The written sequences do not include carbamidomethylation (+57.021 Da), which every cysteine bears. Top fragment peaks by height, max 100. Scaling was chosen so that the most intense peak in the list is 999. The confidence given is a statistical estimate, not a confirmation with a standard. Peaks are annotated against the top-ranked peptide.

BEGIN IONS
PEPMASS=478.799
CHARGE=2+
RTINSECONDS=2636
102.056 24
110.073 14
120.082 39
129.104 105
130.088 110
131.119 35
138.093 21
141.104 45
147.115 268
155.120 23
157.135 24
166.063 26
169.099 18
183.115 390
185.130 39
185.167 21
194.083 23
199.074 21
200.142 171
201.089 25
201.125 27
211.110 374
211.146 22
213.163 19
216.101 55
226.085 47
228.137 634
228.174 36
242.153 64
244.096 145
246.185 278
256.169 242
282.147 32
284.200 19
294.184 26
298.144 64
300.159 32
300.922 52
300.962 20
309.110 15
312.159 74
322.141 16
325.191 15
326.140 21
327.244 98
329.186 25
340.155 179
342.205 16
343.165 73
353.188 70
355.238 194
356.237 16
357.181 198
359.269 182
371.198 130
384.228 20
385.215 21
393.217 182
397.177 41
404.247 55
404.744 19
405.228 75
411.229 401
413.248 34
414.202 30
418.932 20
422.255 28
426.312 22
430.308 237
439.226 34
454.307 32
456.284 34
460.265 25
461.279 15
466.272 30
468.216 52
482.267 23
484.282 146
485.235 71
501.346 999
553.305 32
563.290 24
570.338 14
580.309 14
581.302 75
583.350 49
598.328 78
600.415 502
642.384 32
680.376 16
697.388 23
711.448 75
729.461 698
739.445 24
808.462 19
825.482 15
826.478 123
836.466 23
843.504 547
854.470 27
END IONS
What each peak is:
- 102.056: immonium E
- 129.104: y1-H2O
- 130.088: y1-NH3
- 147.115: y1
- 157.135: internal AL-CO
- 185.130: internal AL
- 185.167: internal LV-CO
- 200.142: a2
- 211.110: b2-NH3
- 213.163: internal LV
- 216.101: internal NE-CO
- 226.085: internal NE-H2O
- 228.137: b2
- 228.174: y2-H2O
- 242.153: internal VAA
- 244.096: internal NE
- 246.185: y2
- 256.169: internal AAL
- 282.147: internal EVA-H2O
- 284.200: internal ALV
- 300.159: internal EVA
- 329.186: a3
- 340.155: b3-NH3
- 343.165: internal NEV
- 355.238: internal VAAL
- 357.181: b3
- 359.269: y3
- 371.198: internal EVAA
- 413.248: y8-H2O²⁺
- 414.202: internal NEVA
- 422.255: y8²⁺
- 430.308: y4
- 439.226: b4-NH3
- 501.346: y5
- 581.302: b6-NH3
- 598.328: b6
- 600.415: y6
- 711.448: y7-H2O
- 729.461: y7
- 826.478: y8-NH3
- 843.504: y8
Matches: {"LNEVAALVK": "99%"}
Formula: C43H77N11O13 | Share of listed intensity explained: 72% | Bond coverage: 8 of 8 | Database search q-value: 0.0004

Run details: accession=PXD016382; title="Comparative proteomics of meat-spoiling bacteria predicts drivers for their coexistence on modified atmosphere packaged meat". Experimental condition: material: bacterial cells; medium: meat simulation medium; time: exponential growth phase. Peptides were generated by digestion with trypsin. Precursors were fragmented using HCD; instrument: Q Exactive HF-X.